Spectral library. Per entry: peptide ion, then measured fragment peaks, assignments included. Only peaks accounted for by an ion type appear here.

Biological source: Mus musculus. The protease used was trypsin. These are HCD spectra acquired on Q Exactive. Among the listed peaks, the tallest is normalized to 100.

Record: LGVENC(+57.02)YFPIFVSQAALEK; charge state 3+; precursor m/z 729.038
<pre>
* 120.0811:100 = immonium F
* 129.1023:5 = y1-H2O
* 130.0866:4 = y1-NH3
* 136.0758:23 = immonium Y
* 147.1130:6 = y1
* 183.1493:33 = internal-PI-CO
* 211.1441:15 = internal-PI
* 216.0977:5 = internal-SQ
* 219.1491:14 = internal-FV-CO
* 247.1442:6 = internal-FV
* 256.1656:4 = internal-AAL
* 258.1438:5 = y2-H2O
* 276.1557:7 = y2
* 287.1346:4 = internal-SQA
* 358.1727:6 = internal-SQAA
* 358.2131:7 = internal-FPI
* 389.2398:9 = y3
* 438.1431:4 = internal-NC(+57.02)Y
* 460.2763:10 = y4
* 531.3137:13 = y5
* 601.8444:3 = y11^2
* 642.3468:4 = y6-NH3
* 656.2675:3 = b6-NH3
* 659.3743:7 = y6
* 673.2939:7 = b6
* 746.4042:45 = y7
* 819.3318:5 = b7-NH3
* 836.3596:12 = b7
* 845.4724:23 = y8
* 966.4004:7 = b8-NH3
* 983.4273:21 = b8
* 992.5413:36 = y9
* 1105.6252:5 = y10
* 1193.5718:7 = b10
* 1202.6805:9 = y11
</pre>
Posterior probability: 0.99

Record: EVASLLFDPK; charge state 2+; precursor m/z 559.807
<pre>
* 120.0808:29 = immonium F
* 129.1022:22 = y1-H2O
* 147.1131:13 = y1
* 201.1233:81 = a2
* 211.1076:12 = b2-H2O
* 226.1557:20 = y2-H2O
* 229.1189:23 = b2
* 244.1653:100 = y2
* 376.1854:7 = internal-LFD
* 506.2617:12 = y4
* 619.3431:19 = y5
* 732.4289:10 = y6
* 819.4521:15 = y7
* 890.4935:24 = y8
</pre>
Posterior probability: 0.99

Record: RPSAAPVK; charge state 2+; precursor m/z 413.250
<pre>
* 129.1023:45 = y1-H2O
* 130.0863:50 = y1-NH3
* 147.1128:61 = y1
* 169.1340:12 = internal-PV-CO
* 197.1293:9 = internal-PV
* 242.1372:7 = b5^2
* 290.6650:13 = b6^2
* 343.2357:10 = y3
* 404.7375:6 = parent-NH3^2
* 466.2397:4 = b5-NH3
* 483.2668:100 = b5
* 651.3922:55 = a7
* 669.3914:5 = y7
* 679.3861:33 = b7
</pre>
Posterior probability: 0.85